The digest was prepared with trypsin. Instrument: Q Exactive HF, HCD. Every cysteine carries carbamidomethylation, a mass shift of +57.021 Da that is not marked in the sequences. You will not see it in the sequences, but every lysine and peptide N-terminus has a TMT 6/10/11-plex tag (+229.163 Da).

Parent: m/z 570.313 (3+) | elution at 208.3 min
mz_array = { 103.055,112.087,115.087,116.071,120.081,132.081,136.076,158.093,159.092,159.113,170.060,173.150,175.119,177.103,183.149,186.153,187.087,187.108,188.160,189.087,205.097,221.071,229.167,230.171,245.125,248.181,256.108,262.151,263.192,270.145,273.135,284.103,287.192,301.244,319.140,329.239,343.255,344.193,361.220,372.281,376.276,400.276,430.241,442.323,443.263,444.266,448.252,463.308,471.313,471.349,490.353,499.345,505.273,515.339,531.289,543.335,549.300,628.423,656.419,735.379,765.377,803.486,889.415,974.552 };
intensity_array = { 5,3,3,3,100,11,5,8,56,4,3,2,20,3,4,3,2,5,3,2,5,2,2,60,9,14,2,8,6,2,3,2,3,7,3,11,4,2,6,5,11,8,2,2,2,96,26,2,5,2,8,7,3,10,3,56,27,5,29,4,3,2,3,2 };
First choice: VDVIFGNWTSVSR (99%)
Modified residues: only the fixed ones
Formula: C75[13C]4H122N19[15N]O22
Calculated mass: 1707.9147 Da
Matched intensity: 80%
Assignments:
112.087 imm. R-NH3
120.081 imm. F
158.093 y1-NH3
159.092 imm. W
159.113 int(SV-CO)
175.119 y1
177.103 int(FG-CO)
187.108 int(SV)
189.087 int(TS)
205.097 int(FG)
230.171 cleaved tag
245.125 y2-NH3
262.151 y2
301.244 a1
319.140 int(FGN)
329.239 b1
344.193 y3-NH3
361.220 y3
430.241 y4-H2O
444.266 b2
448.252 y4
515.339 a3
531.289 y5-H2O
543.335 b3
549.300 y5
628.423 a4
656.419 b4
735.379 y6
803.486 b5
889.415 y8-NH3
974.552 b7